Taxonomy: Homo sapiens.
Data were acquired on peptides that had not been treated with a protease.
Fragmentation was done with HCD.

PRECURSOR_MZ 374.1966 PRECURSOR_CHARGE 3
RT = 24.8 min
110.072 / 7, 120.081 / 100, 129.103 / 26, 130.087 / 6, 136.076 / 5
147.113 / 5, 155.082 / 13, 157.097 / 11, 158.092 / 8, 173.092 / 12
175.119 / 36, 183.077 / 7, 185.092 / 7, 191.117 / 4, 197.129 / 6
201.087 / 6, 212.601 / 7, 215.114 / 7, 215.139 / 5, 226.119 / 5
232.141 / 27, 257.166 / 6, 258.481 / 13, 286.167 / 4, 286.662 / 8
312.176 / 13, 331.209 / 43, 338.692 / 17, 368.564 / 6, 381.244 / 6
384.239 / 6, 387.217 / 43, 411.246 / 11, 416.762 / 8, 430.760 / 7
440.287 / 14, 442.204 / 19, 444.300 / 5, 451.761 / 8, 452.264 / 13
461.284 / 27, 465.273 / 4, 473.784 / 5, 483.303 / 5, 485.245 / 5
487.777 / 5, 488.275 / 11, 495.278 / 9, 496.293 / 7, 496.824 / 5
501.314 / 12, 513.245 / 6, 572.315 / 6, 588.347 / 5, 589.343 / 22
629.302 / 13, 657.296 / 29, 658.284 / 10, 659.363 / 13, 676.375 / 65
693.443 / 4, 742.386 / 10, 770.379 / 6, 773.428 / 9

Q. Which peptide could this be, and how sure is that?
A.
1) EAFPSQGTKR | very strong

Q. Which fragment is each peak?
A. 120.081 immonium F | 157.097 int(PS-CO) | 158.092 y1-NH3 | 173.092 a2 | 175.119 y1 | 183.077 b2-H2O | 185.092 int(PS) | 201.087 b2 | 258.481 y7³⁺ | 286.167 y5-H2O²⁺ | 286.662 y5-NH3²⁺ | 338.692 y6²⁺ | 387.217 y7²⁺ | 461.284 y4 | 572.315 y5-NH3 | 589.343 y5 | 676.375 y6 | 773.428 y7